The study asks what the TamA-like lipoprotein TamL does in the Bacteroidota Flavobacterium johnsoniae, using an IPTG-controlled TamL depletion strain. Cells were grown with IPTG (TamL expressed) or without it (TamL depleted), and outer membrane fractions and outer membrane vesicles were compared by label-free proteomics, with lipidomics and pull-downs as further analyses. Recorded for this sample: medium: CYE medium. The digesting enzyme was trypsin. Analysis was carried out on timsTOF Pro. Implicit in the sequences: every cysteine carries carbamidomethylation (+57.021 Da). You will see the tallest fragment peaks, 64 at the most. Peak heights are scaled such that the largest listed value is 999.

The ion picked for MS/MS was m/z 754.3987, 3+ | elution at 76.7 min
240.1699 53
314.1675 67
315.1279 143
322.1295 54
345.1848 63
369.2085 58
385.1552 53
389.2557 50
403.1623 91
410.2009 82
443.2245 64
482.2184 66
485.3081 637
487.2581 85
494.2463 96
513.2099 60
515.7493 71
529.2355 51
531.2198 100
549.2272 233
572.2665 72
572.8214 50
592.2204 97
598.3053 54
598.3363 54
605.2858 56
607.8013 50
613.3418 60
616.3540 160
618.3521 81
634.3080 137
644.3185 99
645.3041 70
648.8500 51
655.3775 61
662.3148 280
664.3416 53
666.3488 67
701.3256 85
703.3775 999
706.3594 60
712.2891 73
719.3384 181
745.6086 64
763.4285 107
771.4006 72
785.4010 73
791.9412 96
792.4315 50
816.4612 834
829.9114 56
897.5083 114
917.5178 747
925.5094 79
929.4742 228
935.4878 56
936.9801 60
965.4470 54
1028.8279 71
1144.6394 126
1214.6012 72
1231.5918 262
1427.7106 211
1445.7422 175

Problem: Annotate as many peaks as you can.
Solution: y4 485.3081, y5 616.3540, y6 703.3775, y7 816.4612, y8 917.5178, y10 1144.6394, y10^2+ 572.8214, b6 549.2272, b7 662.3148, b8 719.3384, b10 929.4742, b13 1231.5918, b15 1445.7422, y14-NH3^2+ 763.4285, y15-NH3^2+ 791.9412, b4-H2O 403.1623, b6-H2O 531.2198, b8-H2O 701.3256, b15-H2O 1427.7106, GEGA internal 315.1279

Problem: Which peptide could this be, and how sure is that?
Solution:
- FSGEGAIGPITSNLTLSMPIQK, secure, 99%

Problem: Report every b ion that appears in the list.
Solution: b6, b7, b8, b10, b13 and b15.

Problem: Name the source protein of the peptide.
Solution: TonB-dependent Receptor Plug Domain (SAMN05444388_101504, A0A1M5GPF1), residues 378 to 399.

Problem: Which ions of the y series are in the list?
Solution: y4, y5, y6, y7, y8 and y10.